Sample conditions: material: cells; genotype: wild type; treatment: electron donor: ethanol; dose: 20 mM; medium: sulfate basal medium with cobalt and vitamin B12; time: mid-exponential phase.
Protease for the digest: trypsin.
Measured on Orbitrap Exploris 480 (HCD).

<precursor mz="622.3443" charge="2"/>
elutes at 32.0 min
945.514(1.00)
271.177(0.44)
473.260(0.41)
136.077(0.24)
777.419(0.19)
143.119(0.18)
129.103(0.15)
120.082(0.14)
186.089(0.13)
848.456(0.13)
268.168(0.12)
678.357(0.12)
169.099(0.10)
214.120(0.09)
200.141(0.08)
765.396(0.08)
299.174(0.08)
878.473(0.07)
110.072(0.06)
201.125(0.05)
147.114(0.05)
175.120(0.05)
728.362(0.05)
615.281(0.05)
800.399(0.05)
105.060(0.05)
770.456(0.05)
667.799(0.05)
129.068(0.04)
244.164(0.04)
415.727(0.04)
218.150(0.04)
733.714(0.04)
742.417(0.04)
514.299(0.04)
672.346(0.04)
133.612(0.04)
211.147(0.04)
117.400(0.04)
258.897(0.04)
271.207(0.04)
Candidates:
#1 AGGIPAVMSELAK (99%)
Calculated mass: 1242.6642 Da
Precursor error: +7.9 ppm
Intensity explained: 69%
Bond coverage: 8 of 12
Source protein: Dihydroxy-acid dehydratase (ilvD, A0A4P6HF65)
Location: 317-329
Precursor neutral mass: 1242.674 Da
Identified fragments: y9+ 945.514; a4+ 271.177; y9++ 473.260; y7+ 777.419; y1-H2O+ 129.103; b3+ 186.089; y8+ 848.456; int(GIP) 268.168; y6+ 678.357; int(PA) 169.099; y2-H2O+ 200.141; b4+ 299.174; y2-NH3+ 201.125; y1+ 147.114; int(PAVMSE) 615.281; b2+ 129.068; y8-H2O++ 415.727; y2+ 218.150; int(IP) 211.147